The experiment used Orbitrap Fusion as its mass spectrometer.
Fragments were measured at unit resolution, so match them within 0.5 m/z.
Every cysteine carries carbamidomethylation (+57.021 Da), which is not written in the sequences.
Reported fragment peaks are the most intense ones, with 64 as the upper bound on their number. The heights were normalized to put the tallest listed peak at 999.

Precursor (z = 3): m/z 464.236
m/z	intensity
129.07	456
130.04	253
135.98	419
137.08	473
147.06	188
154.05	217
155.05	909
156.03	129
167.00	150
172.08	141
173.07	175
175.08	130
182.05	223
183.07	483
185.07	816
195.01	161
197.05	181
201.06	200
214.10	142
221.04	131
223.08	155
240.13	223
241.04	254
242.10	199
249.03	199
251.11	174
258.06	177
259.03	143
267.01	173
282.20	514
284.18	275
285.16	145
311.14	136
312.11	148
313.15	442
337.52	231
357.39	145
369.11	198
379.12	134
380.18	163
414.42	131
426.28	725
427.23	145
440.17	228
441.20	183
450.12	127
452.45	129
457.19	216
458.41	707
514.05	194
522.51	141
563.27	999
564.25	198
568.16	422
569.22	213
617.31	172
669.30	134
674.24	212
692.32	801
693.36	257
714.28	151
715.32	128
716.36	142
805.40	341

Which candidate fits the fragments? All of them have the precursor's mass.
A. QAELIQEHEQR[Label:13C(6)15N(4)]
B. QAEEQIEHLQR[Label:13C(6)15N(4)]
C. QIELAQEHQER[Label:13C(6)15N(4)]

B; QAEEQIEHLQR[Label:13C(6)15N(4)].

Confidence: firm
Peak identities:
172.08 → a(2)
182.05 → b(2)-H2O
183.07 → b(2)-NH3
185.07 → y(1)
282.20 → y(4)²⁺
312.11 → b(3)-NH3 or y(7)³⁺
313.15 → y(2)
426.28 → y(3)
427.23 → y(3) 13C
440.17 → b(4)-H2O
458.41 → precursor-H2O³⁺
563.27 → y(4)
564.25 → y(4) 13C
692.32 → y(5)
693.36 → y(5) 13C
805.40 → y(6)